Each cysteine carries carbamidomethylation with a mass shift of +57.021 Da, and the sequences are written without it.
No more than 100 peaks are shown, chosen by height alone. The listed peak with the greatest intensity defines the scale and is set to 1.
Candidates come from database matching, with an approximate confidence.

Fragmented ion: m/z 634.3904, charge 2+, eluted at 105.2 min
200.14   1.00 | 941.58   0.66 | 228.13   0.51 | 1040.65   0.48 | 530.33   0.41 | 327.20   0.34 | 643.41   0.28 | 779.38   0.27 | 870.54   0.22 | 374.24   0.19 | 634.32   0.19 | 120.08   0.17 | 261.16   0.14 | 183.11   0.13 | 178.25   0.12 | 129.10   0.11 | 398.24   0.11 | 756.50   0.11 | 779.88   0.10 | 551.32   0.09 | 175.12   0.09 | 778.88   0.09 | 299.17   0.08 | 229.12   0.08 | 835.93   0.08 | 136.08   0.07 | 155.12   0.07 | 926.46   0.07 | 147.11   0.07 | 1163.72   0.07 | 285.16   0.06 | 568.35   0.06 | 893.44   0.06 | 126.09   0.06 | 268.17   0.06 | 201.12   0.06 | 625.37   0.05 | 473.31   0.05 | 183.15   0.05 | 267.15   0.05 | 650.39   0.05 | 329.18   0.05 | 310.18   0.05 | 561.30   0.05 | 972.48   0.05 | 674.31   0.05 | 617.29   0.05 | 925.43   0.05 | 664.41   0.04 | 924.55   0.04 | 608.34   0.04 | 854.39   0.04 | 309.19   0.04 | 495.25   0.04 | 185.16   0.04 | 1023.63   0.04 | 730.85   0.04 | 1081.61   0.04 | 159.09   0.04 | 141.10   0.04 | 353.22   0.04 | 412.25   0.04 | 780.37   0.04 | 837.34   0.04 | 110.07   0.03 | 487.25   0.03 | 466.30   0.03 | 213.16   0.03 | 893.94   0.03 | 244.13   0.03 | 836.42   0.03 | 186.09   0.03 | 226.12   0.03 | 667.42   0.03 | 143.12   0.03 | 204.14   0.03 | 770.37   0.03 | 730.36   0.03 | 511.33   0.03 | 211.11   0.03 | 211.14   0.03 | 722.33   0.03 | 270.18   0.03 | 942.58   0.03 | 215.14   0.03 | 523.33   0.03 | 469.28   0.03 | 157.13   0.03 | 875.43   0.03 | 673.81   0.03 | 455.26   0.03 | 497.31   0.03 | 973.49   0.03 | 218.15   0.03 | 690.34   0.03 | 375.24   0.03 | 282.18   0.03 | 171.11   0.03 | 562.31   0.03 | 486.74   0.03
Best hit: NLVANLIGVLNK [0.99]
Calculated monoisotopic mass: 1266.7660 Da
Matched intensity: 60%
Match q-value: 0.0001
Species: Moorella thermoacetica
What each peak is: [(147.11, "y1"), (261.16, "y2"), (374.24, "y3"), (473.31, "y4"), (530.33, "y5"), (643.41, "y6"), (756.50, "y7"), (870.54, "y8"), (941.58, "y9"), (1040.65, "y10"), (228.13, "b2"), (327.20, "b3"), (398.24, "b4"), (625.37, "b6"), (129.10, "y1-H2O"), (244.13, "y2-NH3"), (924.55, "y9-NH3"), (1023.63, "y10-NH3"), (211.11, "b2-NH3"), (309.19, "b3-H2O"), (310.18, "b3-NH3"), (495.25, "b5-NH3"), (608.34, "b6-NH3"), (200.14, "a2"), (143.12, "int(VA-CO)"), (171.11, "int(VA)"), (185.16, "int(LV-CO)"), (186.09, "int(AN)"), (213.16, "int(LV)"), (270.18, "int(IGV)"), (285.16, "int(VAN)"), (299.17, "int(ANL)"), (412.25, "int(ANLI)"), (942.58, "y9 13C")]

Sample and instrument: The sample comes from Moorella thermoacetica ATCC 39073. Conditions of this sample: strain: ATCC 39073. Proteolysis: trypsin. Precursors were fragmented using HCD; instrument: Orbitrap Fusion Lumos.